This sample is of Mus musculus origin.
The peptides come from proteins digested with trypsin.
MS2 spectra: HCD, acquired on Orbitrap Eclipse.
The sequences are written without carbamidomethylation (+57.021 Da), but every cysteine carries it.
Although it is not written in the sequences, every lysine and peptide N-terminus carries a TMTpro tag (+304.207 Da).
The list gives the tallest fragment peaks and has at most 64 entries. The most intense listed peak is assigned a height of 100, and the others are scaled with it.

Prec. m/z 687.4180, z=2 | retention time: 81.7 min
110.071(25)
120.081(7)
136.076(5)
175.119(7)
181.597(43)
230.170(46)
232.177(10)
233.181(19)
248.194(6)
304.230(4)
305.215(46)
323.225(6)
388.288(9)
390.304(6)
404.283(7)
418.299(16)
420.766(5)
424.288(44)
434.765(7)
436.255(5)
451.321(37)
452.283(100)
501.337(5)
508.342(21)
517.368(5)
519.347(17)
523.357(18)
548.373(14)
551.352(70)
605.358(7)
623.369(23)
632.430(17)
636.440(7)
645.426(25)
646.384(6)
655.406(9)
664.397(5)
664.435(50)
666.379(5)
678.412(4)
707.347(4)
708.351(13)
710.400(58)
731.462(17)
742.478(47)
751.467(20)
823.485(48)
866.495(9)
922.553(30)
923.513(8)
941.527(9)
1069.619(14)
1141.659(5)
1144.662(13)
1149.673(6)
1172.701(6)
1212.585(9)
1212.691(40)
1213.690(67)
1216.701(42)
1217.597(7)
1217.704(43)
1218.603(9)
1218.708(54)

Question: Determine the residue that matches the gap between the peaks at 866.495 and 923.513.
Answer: With a residue mass of 57.021, glycine (G) matches the gap of 57.018.

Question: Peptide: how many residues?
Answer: Number of residues: 7.

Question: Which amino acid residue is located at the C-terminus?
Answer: Lysine (K)

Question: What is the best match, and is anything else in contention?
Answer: FVLSS[Formyl]GK
How sure: 90%

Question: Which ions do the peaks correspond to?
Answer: 120.08: F immonium, 305.22: cleaved tag, 424.29: a1, 451.32: y1, 452.28: b1, 508.34: y2, 523.36: a2, 551.35: b2, 605.36: y3-H2O, 623.37: y3, 636.44: a3, 664.44: b3, 678.41: p-H2O++, 710.40: y4, 751.47: b4, 823.49: y5, 866.50: b5, 922.55: y6, 923.51: b6